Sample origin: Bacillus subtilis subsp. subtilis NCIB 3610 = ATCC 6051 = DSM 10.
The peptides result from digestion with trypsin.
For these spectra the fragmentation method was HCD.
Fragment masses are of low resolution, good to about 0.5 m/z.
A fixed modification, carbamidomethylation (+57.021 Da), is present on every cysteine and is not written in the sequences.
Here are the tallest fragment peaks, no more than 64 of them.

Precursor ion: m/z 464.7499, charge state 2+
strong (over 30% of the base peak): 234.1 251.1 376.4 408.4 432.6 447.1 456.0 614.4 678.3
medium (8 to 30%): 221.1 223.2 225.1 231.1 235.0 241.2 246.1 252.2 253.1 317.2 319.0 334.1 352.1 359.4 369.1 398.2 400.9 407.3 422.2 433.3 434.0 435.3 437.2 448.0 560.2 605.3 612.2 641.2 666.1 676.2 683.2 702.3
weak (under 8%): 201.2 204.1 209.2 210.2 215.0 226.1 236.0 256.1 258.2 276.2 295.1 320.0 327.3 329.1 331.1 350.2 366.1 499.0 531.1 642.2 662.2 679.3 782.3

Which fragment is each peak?
223.2 is a2, 246.1 is y2, 251.1 is b2, 317.2 is y3, 398.2 is b3, 408.4 is y7^2, 432.6 is y4, 456.0 is p-18^2, 612.2 is b5, 678.3 is y6, 679.3 is y6 iso1, 683.2 is b6, 782.3 is b7

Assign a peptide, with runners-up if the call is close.
IHM[+15.9949]VDAVK
Confidence: confident

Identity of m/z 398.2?
m/z 398.2 is b3: the first 3 residues (IHM), charge 1+.

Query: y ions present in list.
y2, y3, y4, y6 and y7.